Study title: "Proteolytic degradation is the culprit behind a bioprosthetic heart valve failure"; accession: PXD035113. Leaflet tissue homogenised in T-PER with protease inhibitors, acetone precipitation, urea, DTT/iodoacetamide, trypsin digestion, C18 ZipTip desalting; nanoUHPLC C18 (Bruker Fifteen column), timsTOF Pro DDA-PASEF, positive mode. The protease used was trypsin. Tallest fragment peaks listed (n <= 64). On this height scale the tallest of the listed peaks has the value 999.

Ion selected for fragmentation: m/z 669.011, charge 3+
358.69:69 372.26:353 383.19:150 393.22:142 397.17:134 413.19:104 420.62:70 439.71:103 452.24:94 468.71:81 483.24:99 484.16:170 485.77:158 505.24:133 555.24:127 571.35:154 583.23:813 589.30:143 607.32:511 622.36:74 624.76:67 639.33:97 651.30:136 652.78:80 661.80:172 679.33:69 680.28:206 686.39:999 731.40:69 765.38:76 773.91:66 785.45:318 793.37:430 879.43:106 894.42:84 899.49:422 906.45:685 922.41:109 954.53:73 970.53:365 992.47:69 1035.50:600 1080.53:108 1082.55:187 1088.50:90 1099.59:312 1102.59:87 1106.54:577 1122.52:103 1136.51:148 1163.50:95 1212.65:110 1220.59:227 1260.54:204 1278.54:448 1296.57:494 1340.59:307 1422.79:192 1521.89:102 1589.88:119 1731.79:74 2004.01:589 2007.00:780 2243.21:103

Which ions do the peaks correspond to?
372.26: y3, 484.16: b4, 485.77: y9²⁺, 555.24: a5, 571.35: y5, 583.23: b5, 680.28: b6, 686.39: y6, 785.45: y7, 793.37: b7, 899.49: y8, 906.45: b8, 970.53: y9, 1035.50: b9, 1082.55: y10-NH3, 1088.50: b10-H2O, 1099.59: y10, 1106.54: b10, 1212.65: y11, 1220.59: b11, 1422.79: y13, 1521.89: y14

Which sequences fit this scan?
GEC(+57.02)HVPILEANVDAQPKK
Conf.: 99%

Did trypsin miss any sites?
Yes; the enzyme missed 1, after K17.